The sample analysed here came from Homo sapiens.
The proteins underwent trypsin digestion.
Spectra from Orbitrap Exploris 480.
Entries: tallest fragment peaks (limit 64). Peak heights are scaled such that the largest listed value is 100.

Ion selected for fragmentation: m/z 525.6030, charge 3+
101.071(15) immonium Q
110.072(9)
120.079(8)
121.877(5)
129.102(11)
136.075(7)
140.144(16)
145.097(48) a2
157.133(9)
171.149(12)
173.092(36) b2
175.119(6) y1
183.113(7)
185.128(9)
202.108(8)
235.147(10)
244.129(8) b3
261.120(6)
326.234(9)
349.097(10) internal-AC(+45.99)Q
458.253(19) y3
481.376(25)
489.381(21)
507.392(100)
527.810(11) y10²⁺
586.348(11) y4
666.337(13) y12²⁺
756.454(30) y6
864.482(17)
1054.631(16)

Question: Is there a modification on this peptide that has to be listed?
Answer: Yes, the peptide bears methylthio (MMTS) blocking on C4.

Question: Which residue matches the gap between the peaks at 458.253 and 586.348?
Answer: Taking the difference yields 128.095, in agreement with lysine (K), residue mass 128.095.

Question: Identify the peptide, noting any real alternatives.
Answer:
* TAAC(+45.99)QAAGVAVKPWR - 99%

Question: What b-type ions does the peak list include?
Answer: b2 and b3.

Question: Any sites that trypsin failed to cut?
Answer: The peptide contains none.

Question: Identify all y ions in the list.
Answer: y1, y3, y4, y6, y10 and y12.